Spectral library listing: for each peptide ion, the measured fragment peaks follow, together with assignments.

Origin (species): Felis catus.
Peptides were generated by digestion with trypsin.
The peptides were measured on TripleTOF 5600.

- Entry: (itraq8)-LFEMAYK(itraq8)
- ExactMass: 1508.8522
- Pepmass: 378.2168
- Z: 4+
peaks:
• 103.052, Intensität 12.19
• 104.048, Intensität 13.28
• 104.055, Intensität 16.23 = M immonium
• 129.101, Intensität 16.23
• 130.065, Intensität 9.25
• 136.074, Intensität 100.00 = Y immonium
• 139.085, Intensität 9.64
• 141.094, Intensität 21.47
• 143.104, Intensität 17.70
• 145.108, Intensität 20.65
• 147.110, Intensität 14.76
• 149.115, Intensität 10.87
• 157.099, Intensität 11.82
• 159.103, Intensität 13.28
• 161.098, Intensität 10.72
• 163.115, Intensität 9.25
• 167.082, Intensität 20.65
• 175.089, Intensität 11.80
• 185.092, Intensität 17.70
• 188.152, Intensität 11.80
• 201.184, Intensität 40.53
• 203.180, Intensität 31.13
• 205.188, Intensität 25.23
• 207.117, Intensität 10.32
• 219.193, Intensität 31.13
• 221.196, Intensität 20.65
• 223.202, Intensität 17.70
• 249.123, Intensität 23.59
• 277.119, Intensität 38.35
• 293.143, Intensität 9.25
• 303.204, Intensität 6.30
• 304.230, Intensität 19.17
• 305.201, Intensität 21.05
• 305.205, Intensität 47.64
• 305.214, Intensität 18.10 = intact tag
• 316.283, Intensität 19.17
• 390.292, Intensität 32.48
• 392.185, Intensität 6.31
• 396.191, Intensität 6.30
• 417.294, Intensität 10.76
• 418.290, Intensität 92.46 = b1+
• 418.312, Intensität 22.27
• 451.304, Intensität 17.85
• 451.319, Intensität 54.09 = y1+
• 451.335, Intensität 22.12
• 505.314, Intensität 4.48
• 522.346, Intensität 4.82
• 533.327, Intensität 4.43
• 538.366, Intensität 5.90
• 564.369, Intensität 4.43
• 565.336, Intensität 7.38
• 565.368, Intensität 29.88 = b2+
• 614.351, Intensität 6.30
• 614.402, Intensität 11.80
• 647.424, Intensität 4.85
• 666.403, Intensität 6.30 = a3+
• 685.424, Intensität 10.83 = y3+
• 694.402, Intensität 16.23 = b3+
• 694.434, Intensität 14.76
• 695.368, Intensität 4.43
• 797.446, Intensität 4.43
• 816.484, Intensität 4.43
• 825.462, Intensität 4.43 = b4+
//
Conf.: high, 95%